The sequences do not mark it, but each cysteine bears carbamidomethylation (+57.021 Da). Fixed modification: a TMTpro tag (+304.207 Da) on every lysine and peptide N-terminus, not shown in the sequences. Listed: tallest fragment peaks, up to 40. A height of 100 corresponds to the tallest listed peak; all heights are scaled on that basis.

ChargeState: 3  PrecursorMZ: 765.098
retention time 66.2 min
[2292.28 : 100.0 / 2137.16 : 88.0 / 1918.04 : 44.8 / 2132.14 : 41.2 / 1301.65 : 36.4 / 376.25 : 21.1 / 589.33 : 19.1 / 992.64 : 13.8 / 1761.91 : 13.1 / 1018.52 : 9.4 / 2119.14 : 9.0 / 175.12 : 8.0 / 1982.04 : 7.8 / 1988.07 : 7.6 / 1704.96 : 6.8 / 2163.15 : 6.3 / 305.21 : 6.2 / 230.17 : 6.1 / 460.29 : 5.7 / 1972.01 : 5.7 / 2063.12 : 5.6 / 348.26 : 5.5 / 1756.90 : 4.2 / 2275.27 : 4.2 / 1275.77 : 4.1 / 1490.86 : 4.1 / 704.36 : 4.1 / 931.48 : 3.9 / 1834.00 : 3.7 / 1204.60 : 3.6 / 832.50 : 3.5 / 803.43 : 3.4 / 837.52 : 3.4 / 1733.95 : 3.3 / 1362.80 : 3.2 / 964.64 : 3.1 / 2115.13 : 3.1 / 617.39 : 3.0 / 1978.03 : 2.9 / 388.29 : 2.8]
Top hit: APSKPWSQVDEATIR (almost certain)
PTMs: only the fixed ones | Calculated mass: 2292.2723 Da | Bond coverage: 11 of 14 | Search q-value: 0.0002 | Protein: 3'-5' RNA helicase YTHDC2 (Ythdc2, A0A8I5ZKH1) | Residues: 1144-1158 | Order not shown by the fragments: P2-S3, A12-I14
Peaks accounted for:
[2292.28 : 100.0 unassigned / 2137.16 : 88.0 unassigned / 1918.04 : 44.8 y14 / 2132.14 : 41.2 unassigned / 1301.65 : 36.4 y11 / 376.25 : 21.1 b1 / 589.33 : 19.1 y5 / 992.64 : 13.8 b4 / 1761.91 : 13.1 unassigned / 1018.52 : 9.4 y9 / 2119.14 : 9.0 unassigned / 175.12 : 8.0 y1 / 1982.04 : 7.8 unassigned / 1988.07 : 7.6 b13-H2O / 1704.96 : 6.8 b10 / 2163.15 : 6.3 unassigned / 305.21 : 6.2 whole tag / 230.17 : 6.1 unassigned / 460.29 : 5.7 y4 / 1972.01 : 5.7 unassigned / 2063.12 : 5.6 unassigned / 348.26 : 5.5 a1 / 1756.90 : 4.2 unassigned / 2275.27 : 4.2 unassigned / 1275.77 : 4.1 b6 / 1490.86 : 4.1 b8 / 704.36 : 4.1 y6 / 931.48 : 3.9 y8 / 1834.00 : 3.7 b11 / 1204.60 : 3.6 y10 / 832.50 : 3.5 unassigned / 803.43 : 3.4 y7 / 837.52 : 3.4 unassigned / 1733.95 : 3.3 y12 / 1362.80 : 3.2 b7 / 964.64 : 3.1 a4 / 2115.13 : 3.1 unassigned / 617.39 : 3.0 int. PSK / 1978.03 : 2.9 unassigned / 388.29 : 2.8 unassigned]

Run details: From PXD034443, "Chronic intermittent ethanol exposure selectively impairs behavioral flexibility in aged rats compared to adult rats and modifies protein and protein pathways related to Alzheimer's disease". The biological source of the sample is Rattus norvegicus. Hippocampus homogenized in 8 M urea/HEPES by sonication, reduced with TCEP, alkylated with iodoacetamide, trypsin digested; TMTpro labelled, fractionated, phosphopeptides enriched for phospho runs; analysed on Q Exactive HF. Experimental condition: material: hippocampus; time: young adult (8 weeks old at start); tmt mix: ethanol gavage and water gavage rats; fraction: 7. Protease used: trypsin. Spectrometer: Q Exactive HF.